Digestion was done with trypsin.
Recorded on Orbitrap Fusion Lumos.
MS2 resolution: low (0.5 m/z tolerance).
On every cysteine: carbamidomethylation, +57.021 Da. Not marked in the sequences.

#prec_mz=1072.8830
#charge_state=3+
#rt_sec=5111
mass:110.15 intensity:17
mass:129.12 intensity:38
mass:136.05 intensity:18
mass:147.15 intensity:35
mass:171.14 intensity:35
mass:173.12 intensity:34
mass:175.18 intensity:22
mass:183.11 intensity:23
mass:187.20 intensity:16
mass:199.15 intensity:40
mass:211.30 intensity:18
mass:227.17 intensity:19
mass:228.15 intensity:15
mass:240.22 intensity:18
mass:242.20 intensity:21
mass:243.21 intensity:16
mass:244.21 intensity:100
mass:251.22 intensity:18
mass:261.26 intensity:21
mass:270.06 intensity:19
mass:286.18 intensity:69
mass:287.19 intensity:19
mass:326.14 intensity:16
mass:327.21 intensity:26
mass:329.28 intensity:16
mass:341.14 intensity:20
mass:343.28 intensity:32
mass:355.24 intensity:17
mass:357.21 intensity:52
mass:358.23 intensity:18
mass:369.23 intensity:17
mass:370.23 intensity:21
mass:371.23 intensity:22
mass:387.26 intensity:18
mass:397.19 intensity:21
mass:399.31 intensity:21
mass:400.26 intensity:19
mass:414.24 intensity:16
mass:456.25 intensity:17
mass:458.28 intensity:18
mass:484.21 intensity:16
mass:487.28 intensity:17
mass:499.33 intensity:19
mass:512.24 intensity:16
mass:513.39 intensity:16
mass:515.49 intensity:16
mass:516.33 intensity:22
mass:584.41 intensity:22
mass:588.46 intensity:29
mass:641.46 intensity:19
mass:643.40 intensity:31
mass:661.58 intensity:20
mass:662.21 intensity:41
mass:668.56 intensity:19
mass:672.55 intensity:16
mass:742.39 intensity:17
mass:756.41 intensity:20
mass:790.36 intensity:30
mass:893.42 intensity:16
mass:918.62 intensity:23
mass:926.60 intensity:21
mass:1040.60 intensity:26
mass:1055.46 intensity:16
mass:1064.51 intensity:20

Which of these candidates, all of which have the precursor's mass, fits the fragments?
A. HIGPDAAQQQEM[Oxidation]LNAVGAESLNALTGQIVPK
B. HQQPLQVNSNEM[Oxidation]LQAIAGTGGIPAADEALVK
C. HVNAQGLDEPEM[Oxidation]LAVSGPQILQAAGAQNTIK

A, i.e. HIGPDAAQQQEM[Oxidation]LNAVGAESLNALTGQIVPK. Per candidate, the matched b and y ions number 15 for A, 4 for B and 2 for C.

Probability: 99%
Peak annotations:
147.15  y1+
244.21  y2+
343.28  y3+
456.25  y4+
584.41  y5+
641.46  y6+
742.39  y7+
926.60  y9+
1040.60  y10+
251.22  b2+
790.36  b8+
918.62  b9+
588.46  b11++
129.12  y1-H2O+
227.17  y2-NH3+
387.26  b4-H2O+
662.21  b7+ or b12++
110.15  Imm-H